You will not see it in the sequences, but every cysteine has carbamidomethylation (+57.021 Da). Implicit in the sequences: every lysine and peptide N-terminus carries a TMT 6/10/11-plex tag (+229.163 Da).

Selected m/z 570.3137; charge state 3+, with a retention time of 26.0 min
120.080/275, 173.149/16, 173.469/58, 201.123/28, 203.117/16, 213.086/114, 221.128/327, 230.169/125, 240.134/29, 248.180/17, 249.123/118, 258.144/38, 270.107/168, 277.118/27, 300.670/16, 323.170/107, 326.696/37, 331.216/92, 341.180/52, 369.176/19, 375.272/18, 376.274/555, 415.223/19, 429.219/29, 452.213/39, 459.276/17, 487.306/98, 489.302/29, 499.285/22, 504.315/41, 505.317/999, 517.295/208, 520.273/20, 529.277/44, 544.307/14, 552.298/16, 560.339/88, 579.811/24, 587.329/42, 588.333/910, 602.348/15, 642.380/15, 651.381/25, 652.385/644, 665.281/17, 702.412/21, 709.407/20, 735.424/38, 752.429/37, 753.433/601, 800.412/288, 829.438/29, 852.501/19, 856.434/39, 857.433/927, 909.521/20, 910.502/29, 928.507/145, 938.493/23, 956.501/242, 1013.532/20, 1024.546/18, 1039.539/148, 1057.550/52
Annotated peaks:
* 376.274 = y1
* 505.317 = y2
* 652.385 = y3
* 326.696 = y3²⁺
* 753.433 = y4
* 852.501 = y5
* 909.521 = y6
* 1024.546 = y7
* 331.216 = b1
* 517.295 = b2
* 588.333 = b3
* 800.412 = b5
* 857.433 = b6
* 956.501 = b7
* 1057.550 = b8
* 487.306 = y2-H2O
* 735.424 = y4-H2O
* 552.298 = y8-H2O²⁺
* 499.285 = b2-H2O
* 938.493 = b7-H2O
* 1039.539 = b8-H2O
* 489.302 = a2
* 560.339 = a3
* 829.438 = a6
* 928.507 = a7
* 201.123 = int(VT)
* 213.086 = int(PD)
* 221.128 = int(TF-CO)
* 240.134 = int(GVT-H2O)
* 249.123 = int(TF)
* 258.144 = int(GVT)
* 270.107 = int(PDG)
* 277.118 = int(FE)
* 369.176 = int(PDGV)
* 120.080 = imm F
* 230.169 = intact tag
Candidate peptides:
1. TWAPDGVTFEK - confident, 99%
Modifications: only the fixed ones
Share of listed intensity explained: 90%
Bonds covered: 10 of 10
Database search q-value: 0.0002
Protein: serine--tRNA ligase (CTHT_0028030, G0S7G2)
Protein positions: 120-130
Order taken from the database: none

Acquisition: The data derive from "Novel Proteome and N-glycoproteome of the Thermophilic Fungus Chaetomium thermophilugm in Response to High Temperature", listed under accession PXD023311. Taxonomy: Thermochaetoides thermophila. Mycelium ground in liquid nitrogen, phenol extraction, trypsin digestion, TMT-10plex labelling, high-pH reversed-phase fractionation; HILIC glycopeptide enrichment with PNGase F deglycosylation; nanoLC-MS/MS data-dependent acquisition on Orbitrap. The sample: strain: CGMCC 3.17990; material: mycelium; medium: CCM medium; time: 3 days growth; temperature: 30, 50 and 55 °C mixed in one TMT set; fraction: 3. Proteins were cut into peptides with trypsin. Note that the data were acquired on Q Exactive Plus with HCD fragmentation.